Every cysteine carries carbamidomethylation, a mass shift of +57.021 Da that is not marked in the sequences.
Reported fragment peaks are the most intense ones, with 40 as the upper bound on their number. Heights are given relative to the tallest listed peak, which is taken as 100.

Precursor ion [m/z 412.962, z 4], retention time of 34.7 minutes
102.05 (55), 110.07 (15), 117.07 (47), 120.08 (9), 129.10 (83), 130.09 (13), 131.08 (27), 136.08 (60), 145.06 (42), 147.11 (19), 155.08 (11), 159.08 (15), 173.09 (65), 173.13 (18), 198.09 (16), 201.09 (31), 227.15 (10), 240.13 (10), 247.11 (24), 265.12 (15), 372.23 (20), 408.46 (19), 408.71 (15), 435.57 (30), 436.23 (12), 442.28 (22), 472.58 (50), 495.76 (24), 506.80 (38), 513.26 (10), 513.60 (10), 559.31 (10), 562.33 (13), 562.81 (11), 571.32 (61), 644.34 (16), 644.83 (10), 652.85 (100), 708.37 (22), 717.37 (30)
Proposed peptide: GSAEYEELRKNPQK
Probability correct: 0.99
Chemical formula: C70H113N21O25; Monoisotopic mass: 1647.8216 Da; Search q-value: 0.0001
Assigned peaks:
147.11 → y1
372.23 → y3
442.28 → y7++
506.80 → y8++
571.32 → y9++
652.85 → y10++
435.57 → y10+++
717.37 → y11++
145.06 → b2
129.10 → y1-H2O
130.09 → y1-NH3
562.81 → y9-NH3++
644.34 → y10-NH3++
708.37 → y11-H2O++
198.09 → b3-H2O
117.07 → a2
131.08 → internal SA-CO
159.08 → internal SA
173.09 → internal AE-CO
201.09 → internal AE
102.05 → E immonium
136.08 → Y immonium

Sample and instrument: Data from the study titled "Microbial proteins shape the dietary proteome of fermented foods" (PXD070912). The sample: material: tempeh; extract: SDS lysate, S-Trap tryptic peptides. Protease for the digest: trypsin. Spectra from Orbitrap Exploris 480, fragmentation method HCD.